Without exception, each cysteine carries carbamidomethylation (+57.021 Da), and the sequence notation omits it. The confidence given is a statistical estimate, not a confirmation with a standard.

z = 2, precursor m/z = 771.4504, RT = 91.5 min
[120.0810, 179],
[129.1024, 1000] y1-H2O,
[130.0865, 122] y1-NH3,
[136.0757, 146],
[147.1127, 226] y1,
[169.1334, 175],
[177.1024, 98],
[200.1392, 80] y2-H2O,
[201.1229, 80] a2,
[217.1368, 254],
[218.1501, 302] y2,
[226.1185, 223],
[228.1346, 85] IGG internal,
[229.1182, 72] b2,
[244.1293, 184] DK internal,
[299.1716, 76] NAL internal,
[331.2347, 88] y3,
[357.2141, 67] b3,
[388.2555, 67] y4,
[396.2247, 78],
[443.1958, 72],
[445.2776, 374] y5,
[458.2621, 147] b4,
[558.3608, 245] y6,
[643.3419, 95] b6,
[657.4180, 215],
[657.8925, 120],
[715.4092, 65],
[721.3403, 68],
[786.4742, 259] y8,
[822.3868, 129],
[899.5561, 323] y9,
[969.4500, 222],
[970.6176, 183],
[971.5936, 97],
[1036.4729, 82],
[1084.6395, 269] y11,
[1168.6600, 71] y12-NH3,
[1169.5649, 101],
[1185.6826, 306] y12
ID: LDKTNALEVIGGIAK
Probability correct: 99%
Modifications: none; Intensity explained: 64%; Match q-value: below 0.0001; Protein: Phosphoribosylformylglycinamidine cyclo-ligase (purM, A0AAI8QI41); Organism: Helicobacter cinaedi

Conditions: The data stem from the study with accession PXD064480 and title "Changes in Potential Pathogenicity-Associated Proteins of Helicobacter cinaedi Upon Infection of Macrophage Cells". Organism(s): Helicobacter cinaedi CCUG 18818 = ATCC BAA-847. Experimental condition: strain: ATCC BAA-847. The protease used was trypsin. Tandem mass spectra were obtained on Q Exactive HF.